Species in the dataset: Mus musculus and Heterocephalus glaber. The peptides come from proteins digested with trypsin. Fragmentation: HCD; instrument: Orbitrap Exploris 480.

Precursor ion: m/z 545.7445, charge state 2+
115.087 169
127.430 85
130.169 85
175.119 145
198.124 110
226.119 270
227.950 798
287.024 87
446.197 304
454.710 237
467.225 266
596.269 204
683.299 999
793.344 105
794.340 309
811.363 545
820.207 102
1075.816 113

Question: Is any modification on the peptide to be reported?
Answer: Yes, the following: cyclisation to pyroglutamate on the N-terminus.

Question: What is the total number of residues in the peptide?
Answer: Length: 9 residues.

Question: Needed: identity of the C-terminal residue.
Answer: Arginine (R).

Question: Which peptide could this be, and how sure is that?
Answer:
  [Gln->pyro-Glu]-QAPQSEYER | 99%

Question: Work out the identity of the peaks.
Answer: y1 (175.119); int PQ-CO (198.124); int PQ (226.119); y7-NH3(2+) (446.197); y7(2+) (454.710); y3 (467.225); y4 (596.269); y5 (683.299); y6-H2O (793.344); y6-NH3 (794.340); y6 (811.363)